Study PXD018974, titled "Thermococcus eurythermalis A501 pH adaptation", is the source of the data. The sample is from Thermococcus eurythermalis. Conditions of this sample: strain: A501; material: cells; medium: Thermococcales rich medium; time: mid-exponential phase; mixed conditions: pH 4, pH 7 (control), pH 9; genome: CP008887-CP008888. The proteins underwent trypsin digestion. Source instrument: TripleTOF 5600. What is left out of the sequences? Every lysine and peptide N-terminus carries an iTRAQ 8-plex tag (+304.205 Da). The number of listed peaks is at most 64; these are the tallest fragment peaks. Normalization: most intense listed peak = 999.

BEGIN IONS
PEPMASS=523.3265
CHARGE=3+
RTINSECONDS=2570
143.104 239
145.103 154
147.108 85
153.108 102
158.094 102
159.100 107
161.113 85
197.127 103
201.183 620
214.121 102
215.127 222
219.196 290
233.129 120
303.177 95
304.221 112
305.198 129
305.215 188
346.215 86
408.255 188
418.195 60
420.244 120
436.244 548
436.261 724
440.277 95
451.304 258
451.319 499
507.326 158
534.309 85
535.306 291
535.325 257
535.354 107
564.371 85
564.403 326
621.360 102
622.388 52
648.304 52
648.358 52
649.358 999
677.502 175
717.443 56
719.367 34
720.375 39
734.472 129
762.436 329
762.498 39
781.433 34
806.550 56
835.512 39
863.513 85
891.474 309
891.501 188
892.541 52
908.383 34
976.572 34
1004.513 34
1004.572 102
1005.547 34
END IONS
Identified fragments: 451.32 (y1 +K), 564.40 (y2 +L), 677.50 (y3 +L), 806.55 (y4 +E), 436.26 (b1 +M), 535.33 (b2 +V), 649.36 (b3 +N), 762.44 (b4 +L), 891.50 (b5 +E), 1004.57 (b6 +L), 451.30 (y5-H2O++), 408.26 (a1), 507.33 (a2), 621.36 (a3), 976.57 (a6), 214.12 (int. VN), 305.22 (intact tag)
ID: MVNLELLK
Confidence in the match: 99%
Other candidates: none close
Mods: only the fixed ones; Elemental formula: C57[13C]14H126N16[15N]2O18S; Monoisotopic mass: 1566.9629 Da; Explained intensity: 48%; Cleavages seen: 7 of 7; Protein's organism: Thermococcus eurythermalis; Observed mass: 1566.958 Da; Order not fixed by the main ion series: none